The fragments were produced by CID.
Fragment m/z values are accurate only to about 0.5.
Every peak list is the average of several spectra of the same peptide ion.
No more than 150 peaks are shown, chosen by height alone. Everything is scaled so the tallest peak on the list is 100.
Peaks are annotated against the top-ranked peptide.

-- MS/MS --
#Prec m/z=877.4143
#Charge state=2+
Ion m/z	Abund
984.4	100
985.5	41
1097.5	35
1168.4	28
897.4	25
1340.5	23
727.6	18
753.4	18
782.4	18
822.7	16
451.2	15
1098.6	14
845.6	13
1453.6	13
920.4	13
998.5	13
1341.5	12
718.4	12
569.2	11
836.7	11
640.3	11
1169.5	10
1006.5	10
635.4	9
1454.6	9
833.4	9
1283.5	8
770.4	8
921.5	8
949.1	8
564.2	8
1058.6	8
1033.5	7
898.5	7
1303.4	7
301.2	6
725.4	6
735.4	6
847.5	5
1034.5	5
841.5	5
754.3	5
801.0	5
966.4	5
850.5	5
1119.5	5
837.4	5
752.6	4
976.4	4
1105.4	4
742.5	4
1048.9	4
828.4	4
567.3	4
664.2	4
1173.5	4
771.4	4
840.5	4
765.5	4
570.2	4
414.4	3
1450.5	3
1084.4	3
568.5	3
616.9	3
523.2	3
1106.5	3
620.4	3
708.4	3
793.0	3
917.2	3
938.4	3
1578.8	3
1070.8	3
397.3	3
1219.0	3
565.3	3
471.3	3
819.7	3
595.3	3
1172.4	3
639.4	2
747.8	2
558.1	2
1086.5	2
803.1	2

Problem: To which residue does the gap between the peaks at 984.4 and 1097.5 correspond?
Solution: Observed difference: 113.1. Matching residue: leucine or isoleucine (L/I). Residue mass: 113.1.

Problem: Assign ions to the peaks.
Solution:
| m/z | ion |
|---|---|
| 451.2 | y3 +FER |
| 564.2 | y4 +L |
| 635.4 | y5 +A |
| 782.4 | y6 +M[Oxidation] |
| 897.4 | y7 +D |
| 984.4 | y8 +S |
| 1097.5 | y9 +L |
| 1168.4 | y10 +A |
| 1283.5 | y11 +D |
| 1340.5 | y12 +G |
| 1453.6 | y13 +L |
| 727.6 | y13++ |
| 301.2 | b2 +WN |
| 471.3 | b4 +LG |
| 770.4 | b7 +DAL |
| 1119.5 | b10 +SDM[Oxidation] |
| 1450.5 | b13 +ALF |
| 966.4 | y8-H2O |
| 718.4 | y13-H2O++ |
| 397.3 | b3-NH3 |
| 569.2 | b5-NH3 |
| 639.4 | b6-H2O |
| 640.3 | b6-NH3 |
| 753.4 | b7-NH3 |
| 1172.4 | b11-H2O |
| 1173.5 | b11-NH3 |
| 565.3 | y4 13C |
| 570.2 | b5-NH3 13C |
| 754.3 | b7-NH3 13C |
| 771.4 | b7 13C |
| 898.5 | y7 13C |
| 985.5 | y8 13C |
| 1098.6 | y9 13C |
| 1169.5 | y10 13C |
| 1341.5 | y12 13C |
| 1454.6 | y13 13C |

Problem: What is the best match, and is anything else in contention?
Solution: WNLGDALSDM[Oxidation]ALFER - confident

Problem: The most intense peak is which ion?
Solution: Identity of m/z 984.4: y8 - the last 8 residues (SDMALFER), charge 1+.

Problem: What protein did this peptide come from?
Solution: Hydroxamate siderophore receptor FhuE (fhuE, P16869), residues 143 to 157.

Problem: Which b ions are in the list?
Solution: b2, b4, b7, b10 and b13.

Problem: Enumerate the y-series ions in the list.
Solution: y3, y4, y5, y6, y7, y8, y9, y10, y11, y12 and y13.